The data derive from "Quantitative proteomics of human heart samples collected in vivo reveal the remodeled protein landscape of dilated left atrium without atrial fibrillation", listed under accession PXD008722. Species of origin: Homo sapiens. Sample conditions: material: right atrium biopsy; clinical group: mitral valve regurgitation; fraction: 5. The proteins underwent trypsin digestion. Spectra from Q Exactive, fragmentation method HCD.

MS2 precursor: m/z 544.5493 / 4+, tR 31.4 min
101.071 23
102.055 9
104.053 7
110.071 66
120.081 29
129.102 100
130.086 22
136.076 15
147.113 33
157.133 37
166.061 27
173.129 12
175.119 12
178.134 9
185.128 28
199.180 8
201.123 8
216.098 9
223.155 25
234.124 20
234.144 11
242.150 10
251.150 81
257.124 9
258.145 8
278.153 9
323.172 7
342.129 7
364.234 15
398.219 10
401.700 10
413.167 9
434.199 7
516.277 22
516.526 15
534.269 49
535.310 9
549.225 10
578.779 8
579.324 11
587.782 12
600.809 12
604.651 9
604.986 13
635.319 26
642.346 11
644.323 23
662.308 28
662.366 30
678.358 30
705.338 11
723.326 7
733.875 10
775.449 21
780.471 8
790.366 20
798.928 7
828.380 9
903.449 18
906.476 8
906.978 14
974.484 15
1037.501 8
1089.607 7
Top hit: LHISQLQHENSILKGAQMK, 0.99
Modified residues: none | Chemical formula: C94H159N29O28S | Error: +2.3 ppm | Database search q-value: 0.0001 | Species: Homo sapiens
Annotated peaks:
101.071	immonium Q
102.055	immonium E
104.053	immonium M
110.071	immonium H
129.102	y1-18
130.086	y1-17
147.113	y1
173.129	internal IS-28
201.123	internal IS
216.098	internal SQ
223.155	a2
242.150	internal QL
251.150	b2
257.124	internal GAQ
278.153	y2
323.172	y6-17(2+)
364.234	b3
516.277	y18(4+)
516.526	y18(4+) iso1
534.269	y5
579.324	b5
600.809	b10(2+)
604.651	y16(3+)
604.986	y16(3+) iso1
635.319	b11-18(2+)
642.346	y17(3+)
644.323	b11(2+)
662.366	y6
678.358	y12(2+)
733.875	y13-17(2+)
775.449	y7
798.928	y14(2+)
906.476	y16(2+)
906.978	y16(2+) iso1
1089.607	y10